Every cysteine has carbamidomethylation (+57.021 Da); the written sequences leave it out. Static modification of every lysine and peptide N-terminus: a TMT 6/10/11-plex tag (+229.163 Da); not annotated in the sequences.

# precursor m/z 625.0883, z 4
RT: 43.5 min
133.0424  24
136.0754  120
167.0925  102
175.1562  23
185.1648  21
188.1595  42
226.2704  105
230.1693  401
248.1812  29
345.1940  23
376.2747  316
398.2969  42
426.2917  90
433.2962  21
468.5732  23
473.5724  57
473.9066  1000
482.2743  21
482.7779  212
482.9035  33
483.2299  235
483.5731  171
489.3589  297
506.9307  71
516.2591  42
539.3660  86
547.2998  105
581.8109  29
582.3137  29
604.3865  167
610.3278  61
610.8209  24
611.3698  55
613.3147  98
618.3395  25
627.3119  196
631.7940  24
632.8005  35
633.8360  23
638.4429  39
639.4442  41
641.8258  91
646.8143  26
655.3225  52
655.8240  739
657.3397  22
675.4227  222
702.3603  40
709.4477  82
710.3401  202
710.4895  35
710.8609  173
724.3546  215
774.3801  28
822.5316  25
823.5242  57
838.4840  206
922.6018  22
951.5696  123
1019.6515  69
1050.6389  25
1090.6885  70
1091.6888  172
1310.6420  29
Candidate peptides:
  DKFN[Deamidated]ECGHVLYADIK, 98%
Elemental formula: C104[13C]12H180N23[15N]3O32S; Calculated monoisotopic mass: 2496.3291 Da; Cleavages seen: 12 of 14; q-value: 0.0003; Protein: Heterogeneous nuclear ribonucleoprotein M (HNRNPM, P52272); Protein positions: 671-685; Taxon: Homo sapiens; Order taken from the database: K2-N4
Explained peaks: {"655.82": "b7++", "230.17": "tag ion", "376.27": "y1", "489.36": "y2", "675.42": "y4", "724.35": "b8++", "482.78": "b4++", "838.48": "y5", "627.31": "b6++", "604.39": "y3", "951.57": "y6", "136.08": "Y immonium", "547.30": "b5++", "516.26": "b9+++", "1310.64": "b7", "646.81": "b7-H2O++", "1050.64": "y7", "133.04": "C(cam) immonium", "345.19": "b1"}

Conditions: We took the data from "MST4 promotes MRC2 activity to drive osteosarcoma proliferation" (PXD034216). Source species: Homo sapiens. Cleavage enzyme: trypsin. Acquired on Orbitrap Fusion with HCD.